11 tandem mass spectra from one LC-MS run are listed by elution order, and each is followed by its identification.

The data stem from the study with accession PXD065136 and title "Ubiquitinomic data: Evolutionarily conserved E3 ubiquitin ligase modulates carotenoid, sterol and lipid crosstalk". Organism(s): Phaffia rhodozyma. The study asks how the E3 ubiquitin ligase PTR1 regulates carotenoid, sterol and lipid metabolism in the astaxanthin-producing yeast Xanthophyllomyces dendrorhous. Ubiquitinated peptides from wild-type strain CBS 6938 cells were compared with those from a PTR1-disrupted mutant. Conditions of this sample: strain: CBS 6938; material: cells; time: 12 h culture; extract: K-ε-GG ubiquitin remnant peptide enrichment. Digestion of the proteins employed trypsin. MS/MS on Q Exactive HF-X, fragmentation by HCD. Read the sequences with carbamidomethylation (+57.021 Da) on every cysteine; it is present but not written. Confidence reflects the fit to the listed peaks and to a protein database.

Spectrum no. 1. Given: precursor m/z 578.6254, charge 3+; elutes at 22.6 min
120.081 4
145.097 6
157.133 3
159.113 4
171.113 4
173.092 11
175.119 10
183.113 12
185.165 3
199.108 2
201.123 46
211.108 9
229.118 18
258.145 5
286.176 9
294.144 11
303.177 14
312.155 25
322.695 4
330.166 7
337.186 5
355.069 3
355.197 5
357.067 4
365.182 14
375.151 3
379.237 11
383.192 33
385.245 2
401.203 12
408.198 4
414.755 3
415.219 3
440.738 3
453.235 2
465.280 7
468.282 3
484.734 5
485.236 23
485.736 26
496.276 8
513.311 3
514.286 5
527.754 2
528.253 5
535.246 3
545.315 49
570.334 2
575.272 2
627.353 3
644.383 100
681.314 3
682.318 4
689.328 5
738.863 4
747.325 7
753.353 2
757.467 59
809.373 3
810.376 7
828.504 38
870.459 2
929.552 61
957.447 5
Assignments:
y1 175.119
y5 535.246
y7 747.325
y10++ 575.272
y12++ 689.328
y13++ 738.863
b3 258.145
What it could be:
1) SGLVDIHHKPDGSSER - 0.90
Mods: none
Precursor error: +2.9 ppm
Share of listed intensity explained: 5%
Residues whose order the peaks leave open: S1-L3, D5-I6, H7-K9, P10-D11, G12-E15

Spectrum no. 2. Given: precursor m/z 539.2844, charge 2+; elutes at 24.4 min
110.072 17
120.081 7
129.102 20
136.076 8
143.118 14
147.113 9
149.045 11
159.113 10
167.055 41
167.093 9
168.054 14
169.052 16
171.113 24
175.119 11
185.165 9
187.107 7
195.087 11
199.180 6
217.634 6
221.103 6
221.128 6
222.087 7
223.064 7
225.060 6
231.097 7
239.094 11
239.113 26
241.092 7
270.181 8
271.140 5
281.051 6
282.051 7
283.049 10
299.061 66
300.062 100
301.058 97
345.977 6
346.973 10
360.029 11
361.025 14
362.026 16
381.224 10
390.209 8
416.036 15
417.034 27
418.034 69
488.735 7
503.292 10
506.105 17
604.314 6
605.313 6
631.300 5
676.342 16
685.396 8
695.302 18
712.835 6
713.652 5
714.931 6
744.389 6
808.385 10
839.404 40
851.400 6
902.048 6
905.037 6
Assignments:
y1 147.113
y6 695.302
y7 808.385
b2 171.113
b3 270.181
y1-H2O 129.102
y6-CH4SO 631.300
y7-CH4SO 744.389
a2 143.118
What it could be:
1) VAVITDNM[+15.9949]AK - 0.90
Mods: oxidation on M8
Precursor error: +0.6 ppm
Share of listed intensity explained: 11%
Residues whose order the peaks leave open: V1-A2, T5-A9

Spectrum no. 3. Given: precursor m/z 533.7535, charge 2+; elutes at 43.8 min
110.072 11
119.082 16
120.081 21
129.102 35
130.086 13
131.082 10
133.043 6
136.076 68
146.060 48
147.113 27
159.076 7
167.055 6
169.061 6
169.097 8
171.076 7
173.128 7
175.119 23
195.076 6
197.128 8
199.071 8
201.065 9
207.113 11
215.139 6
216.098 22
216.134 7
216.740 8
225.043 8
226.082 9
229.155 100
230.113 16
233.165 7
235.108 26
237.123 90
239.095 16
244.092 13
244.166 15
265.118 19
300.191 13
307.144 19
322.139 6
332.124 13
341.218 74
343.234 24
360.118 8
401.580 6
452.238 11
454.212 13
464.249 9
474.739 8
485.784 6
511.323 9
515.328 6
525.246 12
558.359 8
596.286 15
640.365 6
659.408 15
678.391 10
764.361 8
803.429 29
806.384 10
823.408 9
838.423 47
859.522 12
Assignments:
y1 147.113
y2 307.144
y3 454.212
y4 525.246
y5 596.286
y7 823.408
b2 244.092
y1-H2O 129.102
y1-NH3 130.086
y7-NH3 806.384
b2-H2O 226.082
a2 216.098
Imm-F 120.081
Imm-C(cam) 133.043
What it could be:
1) NENLAAFCK - 0.99
Mods: only the fixed ones
Precursor error: +1.0 ppm
Share of listed intensity explained: 20%
Residues whose order the peaks leave open: N1-E2, N3-L4
Looks chimeric with: TYYEGLPPK [z=2] - y2 244.166, b2 265.118, y3 341.218, y5 511.323, y6 640.365, y7 803.429

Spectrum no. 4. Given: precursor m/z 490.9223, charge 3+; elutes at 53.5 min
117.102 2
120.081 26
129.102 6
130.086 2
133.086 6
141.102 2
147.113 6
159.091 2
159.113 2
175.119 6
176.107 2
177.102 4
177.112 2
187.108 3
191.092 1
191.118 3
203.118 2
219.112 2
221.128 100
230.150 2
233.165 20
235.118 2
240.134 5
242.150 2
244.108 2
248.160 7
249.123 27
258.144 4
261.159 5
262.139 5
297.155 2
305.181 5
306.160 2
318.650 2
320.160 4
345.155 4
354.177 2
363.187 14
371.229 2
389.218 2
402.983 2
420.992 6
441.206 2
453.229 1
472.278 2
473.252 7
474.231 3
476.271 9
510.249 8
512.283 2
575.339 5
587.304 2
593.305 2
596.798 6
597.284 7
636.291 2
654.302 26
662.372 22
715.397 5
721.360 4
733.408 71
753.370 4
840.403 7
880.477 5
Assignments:
y1 175.119
y2 306.160
y3 453.229
y4 510.249
y5 597.284
y6 654.302
y7 753.370
y8 840.403
b2 261.159
b3 389.218
y6-H2O 636.291
y6-H2O++ 318.650
y10-H2O++ 596.798
a2 233.165
Imm-F 120.081
What it could be:
1) FIQK[+114.0429]SVGSGFMR - 0.99
Mods: a diglycine remnant of ubiquitin on K4
Precursor error: +0.1 ppm
Share of listed intensity explained: 25%
Residues whose order the peaks leave open: F1-I2
Looks chimeric with: TFASVITDK [z=2] - y1 147.113, b2 249.123, y2 262.139, b3 320.160, y3 363.187, y4 476.271, y5 575.339, y6 662.372, y7 733.408, y8 880.477

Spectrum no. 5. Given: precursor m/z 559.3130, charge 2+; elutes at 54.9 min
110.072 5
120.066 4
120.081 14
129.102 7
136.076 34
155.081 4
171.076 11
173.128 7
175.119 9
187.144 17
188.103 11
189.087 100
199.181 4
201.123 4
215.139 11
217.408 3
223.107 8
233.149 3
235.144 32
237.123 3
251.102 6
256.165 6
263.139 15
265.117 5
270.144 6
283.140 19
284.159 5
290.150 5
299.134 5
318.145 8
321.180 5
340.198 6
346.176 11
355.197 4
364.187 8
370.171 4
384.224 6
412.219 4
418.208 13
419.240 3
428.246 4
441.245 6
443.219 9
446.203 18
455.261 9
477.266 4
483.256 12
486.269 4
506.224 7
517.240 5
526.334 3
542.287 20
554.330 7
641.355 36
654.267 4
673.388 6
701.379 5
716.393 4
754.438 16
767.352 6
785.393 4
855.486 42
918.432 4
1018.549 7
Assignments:
y1 175.119
y3 443.219
y4 542.287
y5 641.355
y5++ 321.180
y6 754.438
y7 855.486
y7++ 428.246
y8 1018.549
b2 263.139
b3 364.187
b4 477.266
y7-H2O++ 419.240
b3-H2O 346.176
a2 235.144
Imm-H 110.072
Imm-Y 136.076
What it could be:
1) VYTIVVHMR - 0.99
Mods: none
Precursor error: +0.1 ppm
Share of listed intensity explained: 38%
Residues whose order the peaks leave open: H7-M8

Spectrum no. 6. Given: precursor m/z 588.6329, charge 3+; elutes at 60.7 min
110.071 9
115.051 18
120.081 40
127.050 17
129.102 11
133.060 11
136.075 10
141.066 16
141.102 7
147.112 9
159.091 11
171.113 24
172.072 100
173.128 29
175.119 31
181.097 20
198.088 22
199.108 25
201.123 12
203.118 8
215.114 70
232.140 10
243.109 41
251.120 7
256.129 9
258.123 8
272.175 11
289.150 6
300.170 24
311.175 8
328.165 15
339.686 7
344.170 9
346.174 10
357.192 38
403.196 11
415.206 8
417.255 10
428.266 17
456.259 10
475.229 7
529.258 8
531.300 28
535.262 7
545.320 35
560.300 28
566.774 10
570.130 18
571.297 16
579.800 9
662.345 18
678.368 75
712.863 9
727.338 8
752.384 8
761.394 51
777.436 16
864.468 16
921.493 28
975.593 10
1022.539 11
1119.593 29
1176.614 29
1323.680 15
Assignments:
y1 175.119
y2 417.255
y3 531.300
y4 678.368
y4++ 339.686
y5 777.436
y6 864.468
y7 921.493
y8 1022.539
y9 1119.593
y9++ 560.300
y10 1176.614
y11 1323.680
y11++ 662.345
y12++ 712.863
y13++ 761.394
b2 115.051
b3 172.072
b4 243.109
y10-H2O++ 579.800
y13-H2O++ 752.384
a4 215.114
internal-PT-CO 171.113
internal-PT-H2O 181.097
internal-PT 199.108
internal-GPT 256.129
internal-PTF-H2O 328.165
internal-PTF 346.174
internal-PTFG 403.196
Imm-F 120.081
What it could be:
1) GGGAPTFGPTGSVFNK[+114.0429]R - 0.99
Mods: a diglycine remnant of ubiquitin on K16
Precursor error: +1.0 ppm
Share of listed intensity explained: 64%
Residues whose order the peaks leave open: none

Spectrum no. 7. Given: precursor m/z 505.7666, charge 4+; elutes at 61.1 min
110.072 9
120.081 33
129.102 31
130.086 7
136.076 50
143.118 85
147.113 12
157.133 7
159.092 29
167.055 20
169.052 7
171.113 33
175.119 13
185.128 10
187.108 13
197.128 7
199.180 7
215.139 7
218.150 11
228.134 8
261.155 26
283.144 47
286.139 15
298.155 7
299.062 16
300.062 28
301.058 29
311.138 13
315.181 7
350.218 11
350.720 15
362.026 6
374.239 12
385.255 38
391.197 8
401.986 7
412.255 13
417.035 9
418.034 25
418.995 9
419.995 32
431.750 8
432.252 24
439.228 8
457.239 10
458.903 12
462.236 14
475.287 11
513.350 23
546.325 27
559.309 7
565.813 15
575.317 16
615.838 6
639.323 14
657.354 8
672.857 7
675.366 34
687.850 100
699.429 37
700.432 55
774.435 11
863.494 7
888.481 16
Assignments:
y1 147.113
y2 218.150
y8++ 559.309
y9++ 639.323
y10++ 687.850
y10+++ 458.903
b2 185.128
b4 412.255
b5 575.317
y1-H2O 129.102
y1-NH3 130.086
a2 157.133
internal-LNY 391.197
internal-ALNY 462.236
Imm-F 120.081
Imm-Y 136.076
What it could be:
1) LALNYAPCFRPQEK[+114.0429]AK - 0.99
Mods: a diglycine remnant of ubiquitin on K14
Precursor error: +0.6 ppm
Share of listed intensity explained: 28%
Residues whose order the peaks leave open: L1-A2, L3-N4, F9-K14

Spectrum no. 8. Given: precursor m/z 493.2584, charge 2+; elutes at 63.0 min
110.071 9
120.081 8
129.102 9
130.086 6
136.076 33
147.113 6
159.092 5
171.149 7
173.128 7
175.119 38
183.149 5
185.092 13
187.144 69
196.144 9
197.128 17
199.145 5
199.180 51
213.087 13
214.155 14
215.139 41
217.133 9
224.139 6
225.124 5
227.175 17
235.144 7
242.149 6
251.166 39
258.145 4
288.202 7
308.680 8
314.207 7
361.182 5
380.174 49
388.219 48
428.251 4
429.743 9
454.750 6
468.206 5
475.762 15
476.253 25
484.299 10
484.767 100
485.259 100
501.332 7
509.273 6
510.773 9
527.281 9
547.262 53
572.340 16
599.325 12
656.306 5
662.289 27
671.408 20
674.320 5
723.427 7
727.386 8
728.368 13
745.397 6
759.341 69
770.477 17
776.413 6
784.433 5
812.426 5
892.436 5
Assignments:
y1 175.119
y3 361.182
y4 547.262
y5 662.289
y6 759.341
y6++ 380.174
b2 227.175
a2 199.180
Imm-W 159.092
What it could be:
1) ILPDWADR - 0.99
Mods: none
Precursor error: -0.6 ppm
Share of listed intensity explained: 27%
Residues whose order the peaks leave open: A6-D7
Looks chimeric with: TLVVALPGSK [z=2] - y1 147.113, b2 215.139, b3 314.207, y4 388.219, y6 572.340, y7 671.408, y8 770.477

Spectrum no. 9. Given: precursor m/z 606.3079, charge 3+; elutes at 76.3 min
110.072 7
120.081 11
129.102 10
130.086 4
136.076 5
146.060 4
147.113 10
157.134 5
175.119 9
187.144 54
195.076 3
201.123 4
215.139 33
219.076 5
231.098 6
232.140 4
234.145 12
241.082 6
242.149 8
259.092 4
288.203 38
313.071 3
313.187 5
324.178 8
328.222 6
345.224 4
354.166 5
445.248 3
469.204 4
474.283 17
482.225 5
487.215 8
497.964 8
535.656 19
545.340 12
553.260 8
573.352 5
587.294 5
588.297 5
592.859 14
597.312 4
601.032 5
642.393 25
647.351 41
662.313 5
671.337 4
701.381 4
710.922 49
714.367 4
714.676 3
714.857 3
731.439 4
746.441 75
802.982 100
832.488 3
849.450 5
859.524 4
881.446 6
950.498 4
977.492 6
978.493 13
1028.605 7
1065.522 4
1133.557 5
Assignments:
y1 175.119
y2 288.203
y5 647.351
y5++ 324.178
y6++ 445.248
y8 1133.557
b2 259.092
y11-H2O++ 714.367
y11-NH3++ 714.857
b2-H2O 241.082
b3-H2O 354.166
b4-H2O 482.225
b5-H2O 553.260
a2 231.098
internal-LQA 313.187
internal-DEK[+114.0429]-H2O 469.204
internal-DEK[+114.0429] 487.215
Imm-F 120.081
What it could be:
1) EELQAIDEK[+114.0429]PFDIR - 0.90
Mods: a diglycine remnant of ubiquitin on K9
Precursor error: +0.9 ppm
Share of listed intensity explained: 22%
Residues whose order the peaks leave open: L3-I6, D7-E8, P10-D12
Looks chimeric with: TLLAHVRPVTSVSILGR [z=3] - b2 215.139, y2 232.140, b3 328.222, y3 345.224, y5 545.340, y7 731.439, y8 832.488, y10 1028.605

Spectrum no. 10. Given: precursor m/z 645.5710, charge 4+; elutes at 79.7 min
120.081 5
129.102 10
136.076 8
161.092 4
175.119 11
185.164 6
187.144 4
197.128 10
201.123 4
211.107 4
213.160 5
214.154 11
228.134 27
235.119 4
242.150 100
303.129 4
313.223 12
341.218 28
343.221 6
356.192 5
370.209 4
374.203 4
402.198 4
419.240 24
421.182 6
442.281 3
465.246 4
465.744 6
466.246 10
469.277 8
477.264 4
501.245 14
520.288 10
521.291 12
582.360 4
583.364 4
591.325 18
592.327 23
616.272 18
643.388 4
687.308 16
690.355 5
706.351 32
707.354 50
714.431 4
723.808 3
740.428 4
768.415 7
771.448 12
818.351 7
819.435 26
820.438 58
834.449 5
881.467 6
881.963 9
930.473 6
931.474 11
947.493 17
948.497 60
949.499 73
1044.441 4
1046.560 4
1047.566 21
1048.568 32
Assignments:
y1 175.119
y3 501.245
y4 616.272
y5 687.308
y6 818.351
y8 1044.441
b3 303.129
b4 402.198
b7 740.428
b14++ 768.415
b16++ 881.467
y12-H2O++ 723.808
a2 161.092
a4 374.203
Imm-Y 136.076
b16++ isotope 881.963
What it could be:
1) TSNVKPLIYVPHGEPEMADYYR - 0.90
Mods: none
Precursor error: +0.9 ppm
Share of listed intensity explained: 13%
Residues whose order the peaks leave open: T1-N3, K5-L7, I8-E14, P15-E16
Looks chimeric with: GAIVQIDATPFR [z=2] - b3 242.150, b4 341.218, y3 419.240, b5 469.277, y4 520.288, b6 582.360, y5 591.325, y6 706.351, y7 819.435, y8 947.493, y9 1046.560

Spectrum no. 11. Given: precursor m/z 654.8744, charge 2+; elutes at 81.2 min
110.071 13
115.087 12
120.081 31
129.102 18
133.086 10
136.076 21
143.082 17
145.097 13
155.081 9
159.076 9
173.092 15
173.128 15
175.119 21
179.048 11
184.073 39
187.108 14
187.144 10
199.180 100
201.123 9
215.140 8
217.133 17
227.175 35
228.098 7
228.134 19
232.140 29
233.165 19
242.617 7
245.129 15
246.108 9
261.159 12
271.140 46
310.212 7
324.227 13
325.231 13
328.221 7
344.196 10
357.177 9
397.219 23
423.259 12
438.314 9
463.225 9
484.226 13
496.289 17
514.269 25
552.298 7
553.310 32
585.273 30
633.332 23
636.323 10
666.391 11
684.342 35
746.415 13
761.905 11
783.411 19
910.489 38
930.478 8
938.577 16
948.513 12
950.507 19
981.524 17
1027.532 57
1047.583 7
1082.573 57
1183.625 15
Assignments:
y3 423.259
y4 552.298
y8 910.489
y9 981.524
y10 1082.573
b2 227.175
b3 328.221
y1-H2O 129.102
b3-H2O 310.212
a2 199.180
Imm-Y 136.076
What it could be:
1) LITAGSTLEYLK - 0.90
Mods: none
Precursor error: +0.4 ppm
Share of listed intensity explained: 26%
Residues whose order the peaks leave open: G5-L8, Y10-K12
Looks chimeric with: SASLGFIGLGSSGR [z=2] - b2 159.076, y1 175.119, y2 232.140, b3 246.108, y5 463.225, y7 633.332, y8 746.415, y10 950.507